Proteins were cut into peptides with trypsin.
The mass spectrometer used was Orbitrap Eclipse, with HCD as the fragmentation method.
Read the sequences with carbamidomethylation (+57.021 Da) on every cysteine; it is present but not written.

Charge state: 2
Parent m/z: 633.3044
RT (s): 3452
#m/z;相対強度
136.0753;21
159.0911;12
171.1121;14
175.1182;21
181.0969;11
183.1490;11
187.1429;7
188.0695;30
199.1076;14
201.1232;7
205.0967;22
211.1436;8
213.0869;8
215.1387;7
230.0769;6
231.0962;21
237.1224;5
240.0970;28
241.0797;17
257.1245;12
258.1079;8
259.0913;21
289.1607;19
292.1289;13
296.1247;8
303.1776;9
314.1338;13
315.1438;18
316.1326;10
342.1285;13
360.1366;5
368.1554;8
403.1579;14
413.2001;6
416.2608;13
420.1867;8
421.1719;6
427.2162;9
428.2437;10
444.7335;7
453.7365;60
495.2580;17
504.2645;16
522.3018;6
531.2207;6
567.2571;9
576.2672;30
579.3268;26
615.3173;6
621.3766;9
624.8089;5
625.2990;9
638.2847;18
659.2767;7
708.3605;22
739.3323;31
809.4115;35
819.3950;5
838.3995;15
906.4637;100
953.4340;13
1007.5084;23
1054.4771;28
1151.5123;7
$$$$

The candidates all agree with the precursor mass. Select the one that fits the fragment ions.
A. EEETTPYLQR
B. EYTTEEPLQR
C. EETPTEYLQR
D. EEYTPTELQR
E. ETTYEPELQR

Answer: C
Matched b and y ions: 7 for A, 3 for B, 12 for C, 6 for D and 4 for E.

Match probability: 0.99
Assigned peaks: imm(Y) at 136.0753, internal-TP-CO at 171.1121, y1 at 175.1182, internal-TP-H2O at 181.0969, internal-TP at 199.1076, a2 at 231.0962, b2-H2O at 241.0797, b2 at 259.0913, y2 at 303.1776, b3-H2O at 342.1285, b3 at 360.1366, y3 at 416.2608, y7-H2O 2+ at 444.7335, y7 2+ at 453.7365, y8-H2O 2+ at 495.2580, y8 2+ at 504.2645, y4 at 579.3268, y5 at 708.3605, y6 at 809.4115, y7 at 906.4637, y8 at 1007.5084